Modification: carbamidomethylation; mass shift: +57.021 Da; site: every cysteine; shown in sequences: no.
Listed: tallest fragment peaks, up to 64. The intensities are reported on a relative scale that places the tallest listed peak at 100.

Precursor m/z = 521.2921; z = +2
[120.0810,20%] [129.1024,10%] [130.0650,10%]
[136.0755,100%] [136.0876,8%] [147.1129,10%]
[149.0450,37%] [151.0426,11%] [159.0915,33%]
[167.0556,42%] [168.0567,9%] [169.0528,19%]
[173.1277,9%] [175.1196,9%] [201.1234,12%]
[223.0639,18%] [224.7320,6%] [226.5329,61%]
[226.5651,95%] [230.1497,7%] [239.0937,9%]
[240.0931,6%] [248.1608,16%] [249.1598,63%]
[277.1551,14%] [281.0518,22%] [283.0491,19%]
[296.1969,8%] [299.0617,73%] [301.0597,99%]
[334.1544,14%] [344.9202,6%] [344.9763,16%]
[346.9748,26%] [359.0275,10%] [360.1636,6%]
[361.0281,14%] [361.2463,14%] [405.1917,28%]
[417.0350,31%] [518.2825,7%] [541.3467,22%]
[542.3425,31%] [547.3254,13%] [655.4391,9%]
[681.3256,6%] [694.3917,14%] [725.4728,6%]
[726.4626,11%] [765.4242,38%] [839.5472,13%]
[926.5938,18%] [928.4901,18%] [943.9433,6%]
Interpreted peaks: y1 +K (147.1129), y2 +T (248.1608), y3 +I (361.2463), y4 +W (547.3254), y5 +F (694.3917), y6 +A (765.4242), y7 +Y (928.4901), b2 +LY (277.1551), y1-H2O (129.1024), y2-H2O (230.1497), a2 (249.1598), internal AFW (405.1917), imm. F (120.0810), imm. Y (136.0755), imm. W (159.0915)
Best candidate: LYAFWITK
Reliability: confident, 99%
PTMs: none
Calculated monoisotopic mass: 1040.5695 Da
Explained intensity: 32%
Bond coverage: 7 of 7
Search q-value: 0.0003
Observed mass: 1040.570 Da
Order taken from the database: none

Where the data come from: Sample organism: Fomitopsis pinicola. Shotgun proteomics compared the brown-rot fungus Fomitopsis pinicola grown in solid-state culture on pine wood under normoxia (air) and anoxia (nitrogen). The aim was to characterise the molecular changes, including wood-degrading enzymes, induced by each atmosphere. Peptides were generated by digestion with trypsin. Acquisition was done on Orbitrap Exploris 480.